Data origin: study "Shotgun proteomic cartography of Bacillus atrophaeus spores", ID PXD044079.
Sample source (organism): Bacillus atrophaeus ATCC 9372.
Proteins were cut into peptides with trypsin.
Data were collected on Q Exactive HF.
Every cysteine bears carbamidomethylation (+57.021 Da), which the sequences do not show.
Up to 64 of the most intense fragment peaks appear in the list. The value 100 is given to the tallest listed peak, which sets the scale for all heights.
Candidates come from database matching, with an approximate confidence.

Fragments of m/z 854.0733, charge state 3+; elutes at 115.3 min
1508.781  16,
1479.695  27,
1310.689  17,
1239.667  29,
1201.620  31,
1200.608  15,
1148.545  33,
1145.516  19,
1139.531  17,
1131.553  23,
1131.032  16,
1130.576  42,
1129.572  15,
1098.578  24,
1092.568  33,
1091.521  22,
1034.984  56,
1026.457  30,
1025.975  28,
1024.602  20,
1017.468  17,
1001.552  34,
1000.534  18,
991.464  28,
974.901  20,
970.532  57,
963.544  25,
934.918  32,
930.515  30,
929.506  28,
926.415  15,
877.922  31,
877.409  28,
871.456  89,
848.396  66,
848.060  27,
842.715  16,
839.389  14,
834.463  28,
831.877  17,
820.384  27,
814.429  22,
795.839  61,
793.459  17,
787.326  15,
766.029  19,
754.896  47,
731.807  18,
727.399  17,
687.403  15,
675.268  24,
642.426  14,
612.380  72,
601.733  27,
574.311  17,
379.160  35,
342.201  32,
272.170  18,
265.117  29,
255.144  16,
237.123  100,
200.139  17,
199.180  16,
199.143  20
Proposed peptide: TYNLSLDNGGEFLQVGSDGGLLPR + a potassium ion in place of a proton (+37.956 Da) (site open), 90%
Source protein: Spore copper-dependent laccase (Outer coat) (BATR1942_00660, A0ABN3Z8T9)
Location: 262-285
Species: Bacillus atrophaeus
Precursor neutral mass: 2559.198 Da
Fragment ions:
1508.781  16 = ?,
1479.695  27 = ?,
1310.689  17 = ?,
1239.667  29 = ?,
1201.620  31 = ?,
1200.608  15 = ?,
1148.545  33 = y22^2+,
1145.516  19 = ?,
1139.531  17 = y22-18^2+,
1131.553  23 = ?,
1131.032  16 = ?,
1130.576  42 = ?,
1129.572  15 = ?,
1098.578  24 = y11,
1092.568  33 = ?,
1091.521  22 = y21^2+,
1034.984  56 = y20^2+,
1026.457  30 = y20-17^2+,
1025.975  28 = y20-18^2+,
1024.602  20 = ?,
1017.468  17 = b10-18,
1001.552  34 = ?,
1000.534  18 = ?,
991.464  28 = y19^2+,
974.901  20 = ?,
970.532  57 = y10,
963.544  25 = ?,
934.918  32 = y18^2+,
930.515  30 = ?,
929.506  28 = ?,
926.415  15 = y18-17^2+,
877.922  31 = ?,
877.409  28 = y17^2+,
871.456  89 = y9,
848.396  66 = p-17^3+,
848.060  27 = p-18^3+,
842.715  16 = ?,
839.389  14 = ?,
834.463  28 = ?,
831.877  17 = ?,
820.384  27 = y16^2+,
814.429  22 = y8,
795.839  61 = ?,
793.459  17 = ?,
787.326  15 = ?,
766.029  19 = y22^3+,
754.896  47 = ?,
731.807  18 = ?,
727.399  17 = y7,
687.403  15 = ?,
675.268  24 = ?,
642.426  14 = ?,
612.380  72 = y6,
601.733  27 = ?,
574.311  17 = ?,
379.160  35 = b3,
342.201  32 = ?,
272.170  18 = y2,
265.117  29 = b2,
255.144  16 = y2-17,
237.123  100 = a2,
200.139  17 = ?,
199.180  16 = ?,
199.143  20 = ?